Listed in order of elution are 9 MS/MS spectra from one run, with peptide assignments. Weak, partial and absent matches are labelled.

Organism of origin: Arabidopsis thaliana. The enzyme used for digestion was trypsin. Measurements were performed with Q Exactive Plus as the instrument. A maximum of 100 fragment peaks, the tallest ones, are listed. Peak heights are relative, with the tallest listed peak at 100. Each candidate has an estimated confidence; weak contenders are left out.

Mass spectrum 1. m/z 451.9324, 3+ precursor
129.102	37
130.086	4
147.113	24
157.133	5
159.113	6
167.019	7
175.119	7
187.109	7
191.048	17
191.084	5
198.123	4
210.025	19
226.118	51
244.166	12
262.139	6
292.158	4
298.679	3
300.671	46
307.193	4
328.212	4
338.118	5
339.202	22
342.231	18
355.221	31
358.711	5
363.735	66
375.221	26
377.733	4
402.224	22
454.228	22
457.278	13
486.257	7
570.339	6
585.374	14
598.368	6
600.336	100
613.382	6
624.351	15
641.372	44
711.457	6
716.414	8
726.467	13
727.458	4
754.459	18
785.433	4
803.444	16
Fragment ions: 147.11: y1 | 262.14: y2 | 375.22: y3 | 600.34: y5 | 300.67: y5 2+ | 328.21: b2 | 570.34: b4 | 641.37: b5 | 754.46: b6 | 377.73: b6 2+ | 129.10: y1-H2O | 130.09: y1-NH3 | 486.26: y4-NH3 | 292.16: y5-NH3 2+ | 624.35: b5-NH3 | 613.38: a5 | 726.47: a6 | 339.20: internal IPQ | 454.23: internal PQID
Peptide: K(carb)RIEAIPQIDK
Confidence: 0.75
Alternatives: (carb)-KRIEAIPQIDK 0.10

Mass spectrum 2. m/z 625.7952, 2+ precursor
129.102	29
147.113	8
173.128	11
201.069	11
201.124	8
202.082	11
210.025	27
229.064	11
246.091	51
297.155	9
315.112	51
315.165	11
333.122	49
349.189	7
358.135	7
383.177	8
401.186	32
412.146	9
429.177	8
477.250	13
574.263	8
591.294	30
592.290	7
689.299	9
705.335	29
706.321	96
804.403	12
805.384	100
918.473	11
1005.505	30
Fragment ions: 147.11: y1 | 349.19: y3 | 477.25: y4 | 591.29: y5 | 706.32: y6 | 805.38: y7 | 918.47: y8 | 1005.51: y9 | 246.09: b2 | 333.12: b3 | 129.10: y1-H2O | 574.26: y5-NH3 | 689.30: y6-NH3 | 229.06: b2-NH3 | 315.11: b3-H2O | 429.18: b4-NH3 | 173.13: internal SL-CO | 201.12: internal SL | 202.08: internal NS | 297.16: internal NSL-H2O | 315.17: internal NSL | 358.14: internal N(deam)NQ
Peptide: MNSLVN(deam)NQAMK
Confidence: 0.95
Alternatives: MNSLVNN(deam)QAMK 0.05
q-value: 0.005

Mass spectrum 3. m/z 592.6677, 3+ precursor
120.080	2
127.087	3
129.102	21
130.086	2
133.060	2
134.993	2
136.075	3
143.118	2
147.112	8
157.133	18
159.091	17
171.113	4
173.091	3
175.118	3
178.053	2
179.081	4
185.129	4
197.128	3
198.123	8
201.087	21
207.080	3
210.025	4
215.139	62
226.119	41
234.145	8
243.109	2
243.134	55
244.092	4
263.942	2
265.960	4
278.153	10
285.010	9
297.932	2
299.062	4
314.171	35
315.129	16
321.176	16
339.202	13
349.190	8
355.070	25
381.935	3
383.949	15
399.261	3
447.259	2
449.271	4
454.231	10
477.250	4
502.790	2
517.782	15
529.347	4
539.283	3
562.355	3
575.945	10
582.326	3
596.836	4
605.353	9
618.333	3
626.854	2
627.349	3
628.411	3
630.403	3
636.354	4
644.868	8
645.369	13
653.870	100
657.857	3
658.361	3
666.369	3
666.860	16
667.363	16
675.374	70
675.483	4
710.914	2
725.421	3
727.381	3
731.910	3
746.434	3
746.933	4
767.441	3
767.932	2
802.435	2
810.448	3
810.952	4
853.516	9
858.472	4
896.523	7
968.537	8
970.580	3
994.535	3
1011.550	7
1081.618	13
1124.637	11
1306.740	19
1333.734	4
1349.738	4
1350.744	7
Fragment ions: 147.11: y1 | 234.15: y2 | 321.18: y3 | 449.27: y4 | 562.36: y5 | 725.42: y6 | 896.52: y7 | 1011.55: y8 | 1124.64: y9 | 626.85: y10 2+ | 1349.74: y11 | 675.37: y11 2+ | 731.91: y12 2+ | 767.44: y13 2+ | 243.13: b2 | 314.17: b3 | 129.10: y1-H2O | 130.09: y1-NH3 | 994.54: y8-NH3 | 618.33: y10-NH3 2+ | 666.37: y11-H2O 2+ | 666.86: y11-NH3 2+ | 517.78: b9-NH3 2+ | 215.14: a2 | 339.20: internal IPQ | 454.23: internal PQID | 136.08: imm. Y | 667.36: y11-NH3 2+ isotope
Peptide: IEAIPQIDK(carb)YLKSSK
Confidence: 0.80
Alternatives: none

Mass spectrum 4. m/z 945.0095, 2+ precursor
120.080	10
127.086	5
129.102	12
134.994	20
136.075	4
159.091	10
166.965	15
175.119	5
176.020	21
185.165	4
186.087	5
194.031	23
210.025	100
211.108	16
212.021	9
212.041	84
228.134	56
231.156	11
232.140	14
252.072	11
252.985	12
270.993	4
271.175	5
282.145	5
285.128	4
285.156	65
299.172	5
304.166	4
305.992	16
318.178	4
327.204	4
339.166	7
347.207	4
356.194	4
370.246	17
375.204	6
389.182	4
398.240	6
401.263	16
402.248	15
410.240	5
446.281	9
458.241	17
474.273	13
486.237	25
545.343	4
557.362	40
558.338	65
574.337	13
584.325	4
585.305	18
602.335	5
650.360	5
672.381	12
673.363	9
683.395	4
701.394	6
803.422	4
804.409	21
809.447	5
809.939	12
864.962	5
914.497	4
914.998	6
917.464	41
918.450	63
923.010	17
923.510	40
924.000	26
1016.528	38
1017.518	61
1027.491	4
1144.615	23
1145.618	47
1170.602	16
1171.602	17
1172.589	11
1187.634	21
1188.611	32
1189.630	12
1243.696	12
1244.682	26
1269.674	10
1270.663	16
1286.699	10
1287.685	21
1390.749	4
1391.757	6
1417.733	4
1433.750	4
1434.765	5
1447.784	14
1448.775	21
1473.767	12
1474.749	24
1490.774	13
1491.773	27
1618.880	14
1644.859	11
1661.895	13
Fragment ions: 175.12: y1 | 232.14: y2 | 402.25: y4 | 558.34: y6 | 673.36: y7 | 804.41: y8 | 918.45: y9 | 1017.52: y10 | 1188.61: y11 | 1287.69: y12 | 1434.77: y13 | 1491.77: y14 | 1661.90: y16 | 228.13: b2 | 285.16: b3 | 398.24: b4 | 602.34: b6 | 701.39: b7 | 1170.60: y11-H2O | 1171.60: y11-NH3 | 1269.67: y12-H2O | 1270.66: y12-NH3 | 1417.73: y13-NH3 | 1473.77: y14-H2O | 1474.75: y14-NH3 | 1644.86: y16-NH3 | 211.11: b2-NH3 | 584.33: b6-H2O | 585.31: b6-NH3 | 683.40: b7-H2O | 370.25: a4 | 574.34: a6 | 299.17: internal QGL | 304.17: internal GFV | 327.20: internal GVGI | 356.19: internal QGLG | 375.20: internal GLGF | 120.08: imm. F
Peptide: VQGLGFVK(carb)VNMDGVGIGR
Confidence: 0.90
Alternatives: none
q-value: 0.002

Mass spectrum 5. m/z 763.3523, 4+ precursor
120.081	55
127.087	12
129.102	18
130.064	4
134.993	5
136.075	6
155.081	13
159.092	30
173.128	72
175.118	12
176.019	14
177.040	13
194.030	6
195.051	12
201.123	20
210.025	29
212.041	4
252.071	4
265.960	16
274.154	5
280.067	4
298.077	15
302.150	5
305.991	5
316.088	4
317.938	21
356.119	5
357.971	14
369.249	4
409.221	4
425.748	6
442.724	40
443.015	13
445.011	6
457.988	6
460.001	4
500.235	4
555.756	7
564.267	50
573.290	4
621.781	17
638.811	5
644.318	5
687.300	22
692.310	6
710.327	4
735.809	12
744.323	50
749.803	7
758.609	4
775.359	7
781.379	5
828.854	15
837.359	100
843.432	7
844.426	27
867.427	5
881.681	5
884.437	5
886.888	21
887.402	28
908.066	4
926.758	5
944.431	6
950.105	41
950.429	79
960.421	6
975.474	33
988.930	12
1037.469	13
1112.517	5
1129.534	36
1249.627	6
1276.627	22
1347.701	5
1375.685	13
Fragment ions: 175.12: y1 | 409.22: y3 | 884.44: y7 | 442.72: y7 2+ | 500.24: y8 2+ | 564.27: y9 2+ | 621.78: y10 2+ | 687.30: y11 2+ | 744.32: y12 2+ | 837.36: y13 2+ | 886.89: y14 2+ | 960.42: y15 2+ | 988.93: y16 2+ | 1037.47: y17 2+ | 950.11: y24 3+ | 201.12: b2 | 844.43: b8 | 975.47: b9 | 1129.53: b11 | 1276.63: b12 | 638.81: b12 2+ | 1375.69: b13 | 781.38: b14 2+ | 274.15: y4-H2O 2+ | 867.43: y7-NH3 | 555.76: y9-NH3 2+ | 735.81: y12-NH3 2+ | 828.85: y13-NH3 2+ | 1112.52: b11-NH3 | 173.13: a2 | 758.61: p-NH3 4+ | 127.09: internal GP-CO | 155.08: internal GP | 302.15: internal PGF | 120.08: imm. F | 159.09: imm. W
Peptide: TVAGPRFDMPGFVWNMDQDSTMRFSR via the M+2 peak
Confidence: 0.99
Alternatives: none

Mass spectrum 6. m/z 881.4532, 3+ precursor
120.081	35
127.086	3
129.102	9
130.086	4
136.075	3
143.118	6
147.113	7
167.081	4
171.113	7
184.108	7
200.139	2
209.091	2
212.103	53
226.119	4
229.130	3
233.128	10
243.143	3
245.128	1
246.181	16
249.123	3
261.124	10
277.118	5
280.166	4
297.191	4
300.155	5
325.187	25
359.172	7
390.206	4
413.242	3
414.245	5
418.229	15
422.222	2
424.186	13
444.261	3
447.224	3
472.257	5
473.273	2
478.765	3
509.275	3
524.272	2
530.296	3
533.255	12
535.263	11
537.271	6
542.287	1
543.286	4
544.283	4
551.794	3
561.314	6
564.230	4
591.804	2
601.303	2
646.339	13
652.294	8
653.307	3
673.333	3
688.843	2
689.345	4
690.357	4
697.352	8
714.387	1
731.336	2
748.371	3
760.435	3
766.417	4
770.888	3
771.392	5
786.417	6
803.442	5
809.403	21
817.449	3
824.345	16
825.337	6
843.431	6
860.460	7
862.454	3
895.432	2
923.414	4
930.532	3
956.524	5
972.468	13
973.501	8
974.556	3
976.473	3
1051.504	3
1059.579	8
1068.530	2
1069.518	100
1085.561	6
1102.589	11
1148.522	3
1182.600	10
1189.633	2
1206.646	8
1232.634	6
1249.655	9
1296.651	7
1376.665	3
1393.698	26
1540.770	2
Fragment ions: 147.11: y1 | 246.18: y2 | 418.23: y4 | 533.26: y5 | 646.34: y6 | 809.40: y7 | 972.47: y8 | 1069.52: y9 | 535.26: y9 2+ | 1182.60: y10 | 591.80: y10 2+ | 1296.65: y11 | 1393.70: y12 | 697.35: y12 2+ | 1540.77: y13 | 770.89: y13 2+ | 243.14: b2 | 414.25: b3 | 561.31: b4 | 690.36: b5 | 803.44: b6 | 860.46: b7 | 1102.59: b9 | 551.79: b9 2+ | 1249.66: b10 | 129.10: y1-H2O | 130.09: y1-NH3 | 1051.50: y9-H2O | 1376.67: y12-NH3 | 688.84: y12-NH3 2+ | 226.12: b2-NH3 | 544.28: b4-NH3 | 673.33: b5-NH3 | 786.42: b6-NH3 | 843.43: b7-NH3 | 422.22: b7-NH3 2+ | 956.52: b8-NH3 | 478.77: b8-NH3 2+ | 1085.56: b9-NH3 | 543.29: b9-NH3 2+ | 1232.63: b10-NH3 | 143.12: internal LG-CO | 171.11: internal LG | 184.11: internal PN-CO | 212.10: internal PN | 233.13: internal PY-CO | 245.13: internal FP | 249.12: internal FE-CO | 261.12: internal PY | 277.12: internal FE | 300.16: internal ELG | 325.19: internal PNL | 359.17: internal FPN | 413.24: internal ELGL | 424.19: internal PYY | 447.22: internal FELG | 472.26: internal FPNL | 537.27: internal LPYY | 652.29: internal PYYID | 120.08: imm. F | 136.08: imm. Y | 771.39: y13 2+ isotope
Peptide: NKK(carb)FELGLEFPNLPYYIDGDVK
Confidence: 0.85
Alternatives: none
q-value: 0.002

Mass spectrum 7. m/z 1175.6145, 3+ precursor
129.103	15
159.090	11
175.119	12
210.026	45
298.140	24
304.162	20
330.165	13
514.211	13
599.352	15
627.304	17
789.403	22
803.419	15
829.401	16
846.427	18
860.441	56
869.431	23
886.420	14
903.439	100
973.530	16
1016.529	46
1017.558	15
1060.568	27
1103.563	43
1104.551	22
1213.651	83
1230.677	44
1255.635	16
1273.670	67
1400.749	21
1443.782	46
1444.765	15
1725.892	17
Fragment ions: 175.12: y1 | 304.16: y2 | 789.40: y6 | 846.43: y7 | 903.44: y8 | 1016.53: y9 | 1103.56: y10 | 1273.67: y12 | 1443.78: y14 | 1213.65: b12 | 829.40: y7-NH3 | 886.42: y8-NH3 | 1725.89: y33-NH3 2+ | 129.10: a2 | 298.14: internal PAE | 330.17: internal SEL | 627.30: internal PAESEL | 159.09: imm. W
Peptide: GVSELEVGKSNLPAESELELGLGLSLGGGAWK(carb)ER
Confidence: 0.40
Alternatives: none

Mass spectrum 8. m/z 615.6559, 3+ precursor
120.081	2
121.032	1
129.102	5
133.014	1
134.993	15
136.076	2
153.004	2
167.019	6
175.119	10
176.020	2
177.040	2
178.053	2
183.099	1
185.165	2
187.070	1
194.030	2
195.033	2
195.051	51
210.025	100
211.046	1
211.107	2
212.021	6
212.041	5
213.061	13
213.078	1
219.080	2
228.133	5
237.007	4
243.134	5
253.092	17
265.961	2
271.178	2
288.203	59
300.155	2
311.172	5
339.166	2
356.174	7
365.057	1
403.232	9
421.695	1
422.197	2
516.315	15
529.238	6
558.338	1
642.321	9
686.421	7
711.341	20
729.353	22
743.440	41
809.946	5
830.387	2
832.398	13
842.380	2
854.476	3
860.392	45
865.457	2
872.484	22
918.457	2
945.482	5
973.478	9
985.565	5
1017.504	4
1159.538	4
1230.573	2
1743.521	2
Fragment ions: 175.12: y1 | 288.20: y2 | 403.23: y3 | 516.32: y4 | 686.42: y6 | 743.44: y7 | 872.48: y8 | 985.57: y9 | 529.24: b4 | 642.32: b5 | 729.35: b6 | 860.39: b7 | 973.48: b8 | 1159.54: b10 | 1230.57: b11 | 271.18: y2-NH3 | 854.48: y8-H2O | 711.34: b6-H2O | 356.17: b6-H2O 2+ | 842.38: b7-H2O | 421.70: b7-H2O 2+ | 832.40: a7 | 945.48: a8 | 187.07: internal EG | 219.08: internal SM | 228.13: internal GAV | 243.13: internal EI | 300.16: internal LEG
Peptide: (carb)-ERAEISMLEGAVLDIR
Confidence: 0.60
Alternatives: none

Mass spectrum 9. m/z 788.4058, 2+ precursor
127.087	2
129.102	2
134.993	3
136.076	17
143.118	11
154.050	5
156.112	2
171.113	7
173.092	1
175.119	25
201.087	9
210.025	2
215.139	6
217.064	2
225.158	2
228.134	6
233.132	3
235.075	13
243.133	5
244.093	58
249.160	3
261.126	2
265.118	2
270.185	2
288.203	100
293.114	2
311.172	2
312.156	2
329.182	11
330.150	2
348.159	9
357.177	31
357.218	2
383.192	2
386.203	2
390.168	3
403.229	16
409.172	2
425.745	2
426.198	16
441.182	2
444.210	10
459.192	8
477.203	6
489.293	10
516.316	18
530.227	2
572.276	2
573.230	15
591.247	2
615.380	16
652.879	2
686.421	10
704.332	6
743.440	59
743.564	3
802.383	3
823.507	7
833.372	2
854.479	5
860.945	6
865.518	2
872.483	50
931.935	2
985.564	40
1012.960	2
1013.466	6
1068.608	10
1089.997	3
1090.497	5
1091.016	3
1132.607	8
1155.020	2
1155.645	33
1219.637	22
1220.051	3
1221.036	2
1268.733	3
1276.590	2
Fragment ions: 175.12: y1 | 288.20: y2 | 403.23: y3 | 516.32: y4 | 615.38: y5 | 686.42: y6 | 743.44: y7 | 872.48: y8 | 985.56: y9 | 1132.61: y10 | 1219.64: y11 | 244.09: b2 | 357.18: b3 | 444.21: b4 | 591.25: b5 | 704.33: b6 | 833.37: b7 | 386.20: y3-NH3 | 854.48: y8-H2O | 1068.61: y10-CH4SO | 426.20: b4-H2O | 573.23: b5-H2O | 329.18: a3 | 143.12: internal AV-CO | 171.11: internal AV | 215.14: internal EI-CO | 217.06: internal SM(ox)-H2O | 228.13: internal GAV | 233.13: internal M(ox)L-CO | 235.08: internal SM(ox) | 243.13: internal EI | 261.13: internal M(ox)L | 330.15: internal ISM(ox)-H2O | 348.16: internal ISM(ox) | 390.17: internal M(ox)LE | 477.20: internal EISM(ox)
Peptide: (carb)-AEISM(ox)LEGAVLDIR
Confidence: 0.85
Alternatives: none
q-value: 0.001